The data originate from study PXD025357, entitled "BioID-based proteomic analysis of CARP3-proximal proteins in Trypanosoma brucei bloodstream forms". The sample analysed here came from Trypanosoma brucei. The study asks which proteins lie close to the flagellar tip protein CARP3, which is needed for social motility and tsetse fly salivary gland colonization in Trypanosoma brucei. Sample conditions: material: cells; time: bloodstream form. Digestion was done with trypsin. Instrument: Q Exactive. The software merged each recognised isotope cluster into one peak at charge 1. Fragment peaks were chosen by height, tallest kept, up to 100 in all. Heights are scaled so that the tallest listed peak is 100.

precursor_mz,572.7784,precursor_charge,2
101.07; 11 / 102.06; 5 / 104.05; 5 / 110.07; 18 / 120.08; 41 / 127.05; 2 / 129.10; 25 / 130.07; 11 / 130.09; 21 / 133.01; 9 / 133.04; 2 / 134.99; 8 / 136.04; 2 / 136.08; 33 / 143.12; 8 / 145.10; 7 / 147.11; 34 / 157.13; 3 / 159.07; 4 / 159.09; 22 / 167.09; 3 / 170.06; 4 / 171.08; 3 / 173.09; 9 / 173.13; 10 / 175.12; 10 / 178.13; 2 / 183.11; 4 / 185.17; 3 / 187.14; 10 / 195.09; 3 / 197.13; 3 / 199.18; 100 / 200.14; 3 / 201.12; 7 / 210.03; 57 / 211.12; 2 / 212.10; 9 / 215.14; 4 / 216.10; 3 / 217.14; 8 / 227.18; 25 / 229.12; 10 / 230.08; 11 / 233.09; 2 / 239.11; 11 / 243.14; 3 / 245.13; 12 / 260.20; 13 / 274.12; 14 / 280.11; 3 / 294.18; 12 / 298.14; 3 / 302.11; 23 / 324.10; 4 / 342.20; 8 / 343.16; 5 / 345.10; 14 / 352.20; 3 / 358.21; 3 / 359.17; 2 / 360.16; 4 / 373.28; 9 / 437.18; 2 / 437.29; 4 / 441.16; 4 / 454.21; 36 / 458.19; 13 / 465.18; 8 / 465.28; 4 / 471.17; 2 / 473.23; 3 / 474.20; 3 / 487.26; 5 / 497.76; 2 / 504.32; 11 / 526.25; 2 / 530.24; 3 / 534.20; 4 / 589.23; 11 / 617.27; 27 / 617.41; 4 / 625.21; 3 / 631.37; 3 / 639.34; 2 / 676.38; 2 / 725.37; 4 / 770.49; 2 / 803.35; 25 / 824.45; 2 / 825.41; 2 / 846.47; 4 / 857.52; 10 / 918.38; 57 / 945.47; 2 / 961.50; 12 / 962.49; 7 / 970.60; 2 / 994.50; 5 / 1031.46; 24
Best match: ILDWYC(cam)FK, 99%
Modified residues: carbamidomethylation on C6
Formula: C56H77N11O13S
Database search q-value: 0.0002
Residues the ladder does not order: none
Identified fragments: imm(F) at 120.08; y1-H2O at 129.10; y1-NH3 at 130.09; imm(C(cam)) at 133.04; imm(Y) at 136.08; y1 at 147.11; imm(W) at 159.09; a2 at 199.18; internal LD-CO at 201.12; b2 at 227.18; internal LD at 229.12; internal DW-CO at 274.12; y2 at 294.18; internal DW at 302.11; internal YC(cam) at 324.10; b3 at 342.20; y3 at 454.21; internal DWY at 465.18; internal YC(cam)F at 471.17; y4 at 617.27; internal DWYC(cam) at 625.21; y5 at 803.35; y6 at 918.38; y7 at 1031.46